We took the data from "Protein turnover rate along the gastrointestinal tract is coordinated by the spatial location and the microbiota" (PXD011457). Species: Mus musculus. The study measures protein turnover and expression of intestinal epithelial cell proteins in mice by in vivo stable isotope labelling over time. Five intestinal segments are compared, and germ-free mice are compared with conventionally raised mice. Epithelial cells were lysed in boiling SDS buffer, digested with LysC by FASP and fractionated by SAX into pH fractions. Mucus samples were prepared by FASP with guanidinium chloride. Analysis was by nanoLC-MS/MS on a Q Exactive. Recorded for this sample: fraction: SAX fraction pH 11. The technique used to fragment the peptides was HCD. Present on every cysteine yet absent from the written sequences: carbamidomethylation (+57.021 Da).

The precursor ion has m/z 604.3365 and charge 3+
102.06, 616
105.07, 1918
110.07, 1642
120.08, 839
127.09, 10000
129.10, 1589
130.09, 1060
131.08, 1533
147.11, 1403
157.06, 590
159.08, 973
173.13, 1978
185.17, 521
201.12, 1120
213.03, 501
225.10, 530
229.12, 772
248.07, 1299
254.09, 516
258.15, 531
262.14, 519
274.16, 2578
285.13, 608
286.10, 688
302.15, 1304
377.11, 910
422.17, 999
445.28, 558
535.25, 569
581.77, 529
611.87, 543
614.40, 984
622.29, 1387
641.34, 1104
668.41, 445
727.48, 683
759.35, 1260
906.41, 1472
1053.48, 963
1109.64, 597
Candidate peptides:
1) SCEVIIGSTHILTPRK (90%)
Molecular formula: C78H135N23O24S
Calculated monoisotopic mass: 1809.9771 Da
Share of listed intensity explained: 24%
Bonds covered: 8 of 15
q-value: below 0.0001
Organism: Mus musculus
Order taken from the database: S1-C2, G7-H10, L12-R15
Explained peaks: 147.11 y1+ | 614.40 y5+ | 727.48 y6+ | 1109.64 y10+ | 611.87 y11++ | 668.41 y12++ | 248.07 b2+ | 377.11 b3+ | 129.10 y1-H2O+ | 130.09 y1-NH3+ | 102.06 imm(E) | 110.07 imm(H)